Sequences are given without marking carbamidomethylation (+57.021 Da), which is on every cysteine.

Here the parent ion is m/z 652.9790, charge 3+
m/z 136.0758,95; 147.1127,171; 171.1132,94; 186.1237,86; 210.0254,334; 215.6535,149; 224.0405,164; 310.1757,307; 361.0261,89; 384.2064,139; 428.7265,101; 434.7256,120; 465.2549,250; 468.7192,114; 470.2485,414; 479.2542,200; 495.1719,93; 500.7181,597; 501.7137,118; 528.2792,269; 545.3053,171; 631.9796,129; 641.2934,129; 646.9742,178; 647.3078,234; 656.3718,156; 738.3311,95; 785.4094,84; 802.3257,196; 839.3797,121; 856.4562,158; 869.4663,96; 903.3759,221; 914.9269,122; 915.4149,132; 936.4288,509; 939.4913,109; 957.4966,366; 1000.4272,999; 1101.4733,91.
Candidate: KGLGGDKEATPTTM(+15.99)DEYK
Probability correct: 99%
Elemental formula: C82H133N21O32S
Precursor mass error: +0.3 ppm
Bonds covered: 11 of 17
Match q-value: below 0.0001
Source protein: Thioredoxin domain-containing protein (Esi_0094_0038, D7G910)
Taxon: Ectocarpus siliculosus
Observed mass: 1955.915 Da
Fragment matches:
1000.4272 → y8
500.7181 → y8 2+
936.4288 → y8-CH4SO
470.2485 → b10-H2O 2+
957.4966 → b10
310.1757 → y2
528.2792 → b6
647.3078 → prec-NH3 3+
903.3759 → y7
479.2542 → b10 2+
802.3257 → y6
646.9742 → prec-H2O 3+
147.1127 → y1
856.4562 → b9
656.3718 → b7
384.2064 → b8-H2O 2+
914.9269 → y17 2+
839.3797 → y7-CH4SO
468.7192 → y8-CH4SO 2+
939.4913 → b10-H2O
428.7265 → b9 2+
136.0758 → Y immonium
738.3311 → y6-CH4SO
171.1132 → internal GL
1101.4733 → y9
186.1237 → b2
785.4094 → b8

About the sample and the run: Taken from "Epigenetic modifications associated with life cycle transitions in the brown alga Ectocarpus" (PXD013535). Organism(s): Ectocarpus siliculosus. Conditions of this sample: strain: Ec32; material: histones from isolated nuclei; extract: acid-extracted histones, SDS-PAGE gel band, protease digest. Enzyme: trypsin. The spectra come from Q Exactive HF-X, and fragmentation was by HCD.